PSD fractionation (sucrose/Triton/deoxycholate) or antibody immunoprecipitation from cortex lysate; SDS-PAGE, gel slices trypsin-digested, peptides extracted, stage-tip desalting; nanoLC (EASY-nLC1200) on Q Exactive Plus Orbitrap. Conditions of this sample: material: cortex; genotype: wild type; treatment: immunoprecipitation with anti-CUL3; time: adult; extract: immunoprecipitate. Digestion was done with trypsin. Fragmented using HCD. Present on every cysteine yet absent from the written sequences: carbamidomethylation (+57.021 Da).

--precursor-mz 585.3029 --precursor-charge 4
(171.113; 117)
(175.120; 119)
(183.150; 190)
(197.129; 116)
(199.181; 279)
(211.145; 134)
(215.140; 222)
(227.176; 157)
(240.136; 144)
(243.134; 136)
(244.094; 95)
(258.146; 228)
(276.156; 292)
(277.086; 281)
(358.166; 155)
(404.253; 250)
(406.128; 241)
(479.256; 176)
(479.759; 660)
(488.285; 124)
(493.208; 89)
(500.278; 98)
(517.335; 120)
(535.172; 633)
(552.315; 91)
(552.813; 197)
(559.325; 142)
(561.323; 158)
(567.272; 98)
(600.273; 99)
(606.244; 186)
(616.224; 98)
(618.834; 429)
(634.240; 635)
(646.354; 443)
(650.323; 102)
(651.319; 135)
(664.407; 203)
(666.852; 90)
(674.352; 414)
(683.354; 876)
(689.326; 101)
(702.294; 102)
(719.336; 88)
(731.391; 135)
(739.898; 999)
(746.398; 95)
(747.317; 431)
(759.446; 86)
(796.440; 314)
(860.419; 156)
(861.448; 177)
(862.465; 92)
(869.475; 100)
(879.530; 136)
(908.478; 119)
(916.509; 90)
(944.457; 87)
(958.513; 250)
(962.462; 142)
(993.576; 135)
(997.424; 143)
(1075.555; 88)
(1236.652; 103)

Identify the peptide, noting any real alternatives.
M[+15.9949]EEEVLLLEDQNSKFIKEK (prob. 99%)

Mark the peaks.
739.898 → y12++
683.354 → y11++
634.240 → b5+
535.172 → b4+
747.317 → b6+
618.834 → y10++
674.352 → y11-H2O++
796.440 → y13++
276.156 → y2+
277.086 → b2+
199.181 → int(LL-CO)
404.253 → y3+
406.128 → b3+
258.146 → y2-H2O+
215.140 → int(LE-CO)
664.407 → y5+
552.813 → y9-NH3++
606.244 → a5+
561.323 → y9++
227.176 → int(LL)
860.419 → b7+
879.530 → y7+
243.134 → int(LE)
731.391 → y12-NH3++
993.576 → y8+
488.285 → y8-H2O++
517.335 → y4+
1236.652 → y10+
616.224 → b5-H2O+
244.094 → int(DQ)
552.315 → y9-H2O++

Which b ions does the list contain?
b2, b3, b4, b5, b6 and b7.

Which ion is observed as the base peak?
mz=739.898; ion=y12++; description=the last 12 residues (LEDQNSKFIKEK), charge 2+

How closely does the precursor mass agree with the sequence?
Calc. m/z 585.3016, error +2.2 ppm.

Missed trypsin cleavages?
2, C-terminal to K14 and K17.